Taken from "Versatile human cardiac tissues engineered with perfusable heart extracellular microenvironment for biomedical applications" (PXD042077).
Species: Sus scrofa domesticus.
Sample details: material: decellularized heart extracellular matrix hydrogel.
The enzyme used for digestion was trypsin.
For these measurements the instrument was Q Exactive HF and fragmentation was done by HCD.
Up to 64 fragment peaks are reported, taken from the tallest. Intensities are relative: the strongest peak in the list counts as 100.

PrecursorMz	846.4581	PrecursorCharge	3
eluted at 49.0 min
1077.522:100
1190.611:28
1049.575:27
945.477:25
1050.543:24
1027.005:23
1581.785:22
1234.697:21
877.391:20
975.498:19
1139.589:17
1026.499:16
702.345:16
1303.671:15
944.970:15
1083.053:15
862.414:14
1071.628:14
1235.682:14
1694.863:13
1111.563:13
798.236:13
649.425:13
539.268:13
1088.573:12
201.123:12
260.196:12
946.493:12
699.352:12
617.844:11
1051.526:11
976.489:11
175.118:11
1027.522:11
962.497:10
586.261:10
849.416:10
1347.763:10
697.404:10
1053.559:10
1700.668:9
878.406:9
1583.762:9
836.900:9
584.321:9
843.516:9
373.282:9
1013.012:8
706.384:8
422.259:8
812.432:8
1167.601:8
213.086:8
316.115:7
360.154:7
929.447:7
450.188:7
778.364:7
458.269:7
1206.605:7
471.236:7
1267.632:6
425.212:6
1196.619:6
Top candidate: TVTREDFLDILYDIH(+57.02)YILIK
Chance of being right: 0.90
Mods: carbamidomethylation on H15; Calculated monoisotopic mass: 2536.3577 Da; Cleavages seen: 15 of 19; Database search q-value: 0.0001; Order not fixed by the main ion series: T1-V2, T3-R4, E5-D6, I19-K20
Identified fragments: 260.196 y2; 373.282 y3; 649.425 y5; 843.516 y6; 422.259 y6(2+); 1071.628 y8; 1234.697 y9; 617.844 y9(2+); 1347.763 y10; 201.123 b2; 458.269 b4; 702.345 b6; 849.416 b7; 425.212 b7(2+); 962.497 b8; 1077.522 b9; 539.268 b9(2+); 1190.611 b10; 1303.671 b11; 1581.785 b13; 1694.863 b14; 944.970 b15(2+); 1026.499 b16(2+); 1083.053 b17(2+); 1139.589 b18(2+); 945.477 b8-17; 471.236 internal IH(+57.02)Y; 584.321 internal IH(+57.02)YI; 586.261 internal YDIH(+57.02); 1027.005 b16(2+)+i